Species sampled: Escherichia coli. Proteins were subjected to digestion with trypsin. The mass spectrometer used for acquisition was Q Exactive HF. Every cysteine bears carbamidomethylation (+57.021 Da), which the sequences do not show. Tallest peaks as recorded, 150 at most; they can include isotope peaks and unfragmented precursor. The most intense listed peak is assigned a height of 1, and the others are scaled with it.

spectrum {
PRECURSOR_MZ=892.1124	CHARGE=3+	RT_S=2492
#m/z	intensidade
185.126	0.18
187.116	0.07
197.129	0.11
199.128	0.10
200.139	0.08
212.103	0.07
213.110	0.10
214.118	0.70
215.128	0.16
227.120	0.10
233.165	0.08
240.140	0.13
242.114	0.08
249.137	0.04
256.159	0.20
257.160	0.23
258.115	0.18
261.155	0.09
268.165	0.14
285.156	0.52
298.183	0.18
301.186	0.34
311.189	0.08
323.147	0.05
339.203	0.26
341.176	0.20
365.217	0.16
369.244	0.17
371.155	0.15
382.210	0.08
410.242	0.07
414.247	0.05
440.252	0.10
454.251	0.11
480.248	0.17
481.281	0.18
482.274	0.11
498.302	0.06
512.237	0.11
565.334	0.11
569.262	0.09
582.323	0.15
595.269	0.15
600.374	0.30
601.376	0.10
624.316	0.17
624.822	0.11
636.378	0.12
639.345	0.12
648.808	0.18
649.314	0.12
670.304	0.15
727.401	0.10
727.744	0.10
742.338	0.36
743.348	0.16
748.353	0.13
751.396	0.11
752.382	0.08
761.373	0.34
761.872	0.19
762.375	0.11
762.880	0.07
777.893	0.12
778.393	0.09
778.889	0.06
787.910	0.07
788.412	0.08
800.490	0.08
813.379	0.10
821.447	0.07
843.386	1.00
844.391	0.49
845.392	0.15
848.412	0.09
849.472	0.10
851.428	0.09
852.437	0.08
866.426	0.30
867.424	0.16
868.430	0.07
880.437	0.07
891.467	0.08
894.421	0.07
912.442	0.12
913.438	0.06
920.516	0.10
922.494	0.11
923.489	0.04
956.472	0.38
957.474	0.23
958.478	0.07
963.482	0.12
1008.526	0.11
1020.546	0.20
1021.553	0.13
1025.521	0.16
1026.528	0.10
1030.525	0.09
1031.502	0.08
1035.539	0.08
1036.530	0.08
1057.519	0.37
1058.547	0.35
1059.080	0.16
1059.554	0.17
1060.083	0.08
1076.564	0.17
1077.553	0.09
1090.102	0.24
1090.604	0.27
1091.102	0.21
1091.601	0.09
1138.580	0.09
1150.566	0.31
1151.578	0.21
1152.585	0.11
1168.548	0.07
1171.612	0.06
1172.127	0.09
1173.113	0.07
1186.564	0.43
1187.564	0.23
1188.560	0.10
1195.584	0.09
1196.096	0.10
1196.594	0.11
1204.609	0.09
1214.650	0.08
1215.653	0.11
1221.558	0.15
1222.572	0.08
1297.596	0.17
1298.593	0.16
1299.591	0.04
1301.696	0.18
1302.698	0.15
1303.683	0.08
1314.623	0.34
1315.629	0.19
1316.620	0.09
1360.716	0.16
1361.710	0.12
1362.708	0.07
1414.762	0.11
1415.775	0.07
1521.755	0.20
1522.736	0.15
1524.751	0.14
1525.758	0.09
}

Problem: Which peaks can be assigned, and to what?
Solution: y2-H2O+ = 200.139 | b3+ = 214.118 | a4+ = 257.160 | int APV = 268.165 | b4+ = 285.156 | int PIQ = 339.203 | y3+ = 365.217 | b5+ = 382.210 | y4+ = 480.248 | b6+ = 481.281 | int PLADD = 512.237 | int PVTGPL = 565.334 | b7+ = 582.323 | y5+ = 595.269 | b8+ = 639.345 | y11-H2O++ = 648.808 | y11-H2O++ iso1 = 649.314 | y6+ = 742.338 | y6+ iso1 = 743.348 | y7+ = 843.386 | y7+ iso1 = 844.391 | y7+ iso2 = 845.392 | b10+ = 849.472 | y25+++ = 868.430 | b11+ = 920.516 | y8+ = 956.472 | y8+ iso1 = 957.474 | y8+ iso2 = 958.478 | b12+ = 1035.539 | y9+ = 1057.519 | b13+ = 1150.566 | b13+ iso1 = 1151.578 | b13+ iso2 = 1152.585 | y10-H2O+ = 1168.548 | y10+ = 1186.564 | y10+ iso1 = 1187.564 | y10+ iso2 = 1188.560 | y22++ = 1195.584 | y11-NH3+ = 1297.596 | y11-NH3+ iso1 = 1298.593 | y11-NH3+ iso2 = 1299.591 | y11+ = 1314.623 | y11+ iso1 = 1315.629 | b15+ = 1360.716 | b15+ iso1 = 1361.710 | b15+ iso2 = 1362.708 | y13+ = 1524.751 | y13+ iso1 = 1525.758

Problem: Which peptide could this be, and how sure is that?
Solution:
* AAAAPVTGPLADDPIQETITFDDFAK: near certain